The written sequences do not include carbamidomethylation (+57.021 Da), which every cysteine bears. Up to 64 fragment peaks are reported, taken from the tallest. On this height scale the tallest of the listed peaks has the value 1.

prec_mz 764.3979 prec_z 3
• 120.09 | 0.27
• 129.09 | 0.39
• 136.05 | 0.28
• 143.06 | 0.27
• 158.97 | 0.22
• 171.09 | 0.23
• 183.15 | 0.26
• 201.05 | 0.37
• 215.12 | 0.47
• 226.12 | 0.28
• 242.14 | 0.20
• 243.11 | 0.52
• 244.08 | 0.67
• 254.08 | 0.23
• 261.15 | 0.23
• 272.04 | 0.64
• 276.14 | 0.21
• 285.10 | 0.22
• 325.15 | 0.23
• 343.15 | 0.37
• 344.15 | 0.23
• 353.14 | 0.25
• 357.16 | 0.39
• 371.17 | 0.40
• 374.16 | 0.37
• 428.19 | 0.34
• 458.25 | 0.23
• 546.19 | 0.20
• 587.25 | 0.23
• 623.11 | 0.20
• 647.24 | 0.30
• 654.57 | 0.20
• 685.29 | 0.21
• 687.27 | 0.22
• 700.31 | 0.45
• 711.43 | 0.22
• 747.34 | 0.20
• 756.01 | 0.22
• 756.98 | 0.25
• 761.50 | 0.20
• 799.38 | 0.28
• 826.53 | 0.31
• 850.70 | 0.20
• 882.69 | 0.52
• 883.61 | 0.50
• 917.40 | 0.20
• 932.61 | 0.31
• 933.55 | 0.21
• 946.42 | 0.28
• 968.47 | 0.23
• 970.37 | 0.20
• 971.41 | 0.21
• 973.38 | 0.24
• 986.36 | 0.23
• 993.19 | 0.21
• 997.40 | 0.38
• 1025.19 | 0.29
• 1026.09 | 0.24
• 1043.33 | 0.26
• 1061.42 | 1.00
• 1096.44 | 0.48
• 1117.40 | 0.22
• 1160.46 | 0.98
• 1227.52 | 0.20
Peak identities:
129.09 y1-H2O
215.12 a2
243.11 b2
244.08 y3-NH3
261.15 y3
357.16 b3
374.16 y4
428.19 b4
546.19 y6
647.24 y7
711.43 y14^2+
826.53 y16^2+
882.69 y17^2+
932.61 y18^2+
968.47 y19^2+
1025.19 y20^2+
Assignment: IENAVLETIKDGTM[+15.9949]ITGDLGGK [99%]
Modifications: oxidation on M14; Molecular formula: C97H167N25O36S; Calculated mass: 2290.1726 Da; Error: -0.3 ppm; Share of listed intensity explained: 29%; Backbone bonds with an ion: 10 of 21; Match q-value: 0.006; Taxon: Exaiptasia diaphana; Measured neutral mass: 2290.172 Da; Order not shown by the fragments: I1-E2, E7-T8, I9-I15, G17-D18, G20-K22

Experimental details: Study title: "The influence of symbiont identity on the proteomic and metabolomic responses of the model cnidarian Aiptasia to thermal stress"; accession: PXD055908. organism=Exaiptasia diaphana. Sample conditions: material: host tissue fraction (symbionts removed). Digestion was done with trypsin. Acquisition details: instrument Orbitrap Fusion Lumos, fragmentation HCD. The fragment scans are low resolution (about ±0.5 m/z).